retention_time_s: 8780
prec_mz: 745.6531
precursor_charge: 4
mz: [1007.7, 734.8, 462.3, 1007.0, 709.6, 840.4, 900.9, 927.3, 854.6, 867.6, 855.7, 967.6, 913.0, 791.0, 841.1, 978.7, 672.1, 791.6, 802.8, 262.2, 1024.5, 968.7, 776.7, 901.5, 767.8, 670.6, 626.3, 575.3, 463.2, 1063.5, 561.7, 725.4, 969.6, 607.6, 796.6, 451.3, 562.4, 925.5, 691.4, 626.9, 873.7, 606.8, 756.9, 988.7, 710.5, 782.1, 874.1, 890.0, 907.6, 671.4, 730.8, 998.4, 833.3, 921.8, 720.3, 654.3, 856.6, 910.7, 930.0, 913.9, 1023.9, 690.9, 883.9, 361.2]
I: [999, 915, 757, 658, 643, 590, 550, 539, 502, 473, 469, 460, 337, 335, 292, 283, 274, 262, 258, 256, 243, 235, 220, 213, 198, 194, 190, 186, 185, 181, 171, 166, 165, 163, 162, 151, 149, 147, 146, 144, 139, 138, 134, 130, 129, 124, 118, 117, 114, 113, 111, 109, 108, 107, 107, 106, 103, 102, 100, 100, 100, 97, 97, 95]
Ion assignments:
262.2	y2
361.2	y3
462.3	y4
575.3	y5
1007.7	y6
791.0	y11++
913.0	y13++
978.7	y14++
1007.0	y15++
1063.5	y16++
709.6	y16+++
927.3	y22+++
670.6	b6
854.6	b8
967.6	b9
463.2	y4 13C
968.7	b9 13C
Candidate: SLQDIIAILGMDELSEEDK(+304.21)LTVSR, probability 0.99
Modified residues: a TMTpro tag on K19
Share of listed intensity explained: 42%
Bonds covered: 12 of 23

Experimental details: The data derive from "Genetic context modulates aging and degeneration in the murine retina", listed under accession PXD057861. Species of origin: Mus musculus. Conditions of this sample: material: retina; mixed conditions: nine mouse strains at 4, 12 and 18 months, both sexes, plus pooled carrier channel. Enzyme: trypsin. Peptides were fragmented with CID and the spectra were recorded on Orbitrap Eclipse. Fragment tolerance: 0.5 m/z.